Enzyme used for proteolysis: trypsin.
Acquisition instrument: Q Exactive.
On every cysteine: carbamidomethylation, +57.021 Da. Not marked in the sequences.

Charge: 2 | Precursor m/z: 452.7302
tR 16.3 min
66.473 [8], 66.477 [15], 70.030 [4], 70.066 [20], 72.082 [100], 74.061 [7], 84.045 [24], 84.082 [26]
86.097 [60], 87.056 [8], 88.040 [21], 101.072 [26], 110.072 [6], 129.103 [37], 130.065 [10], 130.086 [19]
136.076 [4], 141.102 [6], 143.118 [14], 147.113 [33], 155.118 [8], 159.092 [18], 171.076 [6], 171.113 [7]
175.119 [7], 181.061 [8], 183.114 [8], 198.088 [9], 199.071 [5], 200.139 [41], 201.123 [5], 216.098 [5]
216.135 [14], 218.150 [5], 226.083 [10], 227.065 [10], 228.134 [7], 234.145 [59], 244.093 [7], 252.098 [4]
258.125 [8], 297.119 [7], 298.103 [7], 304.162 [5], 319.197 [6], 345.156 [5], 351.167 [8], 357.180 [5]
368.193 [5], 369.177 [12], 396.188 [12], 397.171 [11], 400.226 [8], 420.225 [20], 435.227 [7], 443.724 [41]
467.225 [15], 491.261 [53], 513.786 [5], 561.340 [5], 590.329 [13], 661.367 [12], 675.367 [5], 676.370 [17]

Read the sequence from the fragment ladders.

The precursor ion at m/z 452.7302 carries charge 2+, so its neutral mass is 903.446 Da.

y ions in order from the C-terminus, measured from water plus a proton (19.018):
y1 147.113: +128.095 = K
y2 234.145: +87.032 = S
y3 420.225: +186.080 = W
y4 491.261: +71.036 = A
y5 590.329: +99.068 = V
y6 661.367: +71.038 = A
How far from the last y ion to MH+? 243.09 = a gap consistent with D + Q, or E + N, or G + W

What the steps support is <243.09>AVAWSK; they leave the rest open.

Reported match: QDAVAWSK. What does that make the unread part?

243.09: QD, 243.086 by calculation
Total: 903.445 Da calculated, 903.446 Da from the precursor.

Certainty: near certain, 99%
Matched peaks: 147.113: y1 +K, 234.145: y2 +S, 420.225: y3 +W, 491.261: y4 +A, 590.329: y5 +V, 661.367: y6 +A, 244.093: b2 +QD, 129.103: y1-18, 130.086: y1-17, 216.135: y2-18, 226.083: b2-18, 227.065: b2-17, 297.119: b3-18, 298.103: b3-17, 396.188: b4-18, 397.171: b4-17, 467.225: b5-18, 101.072: a1, 216.098: a2, 443.724: p-18^2+, 143.118: int AV-28, 171.113: int AV, 258.125: int AW, 345.156: int AWS, 357.180: int DAVA, 72.082: imm V, 84.045: imm Q-17, 84.082: imm K-17, 88.040: imm D, 159.092: imm W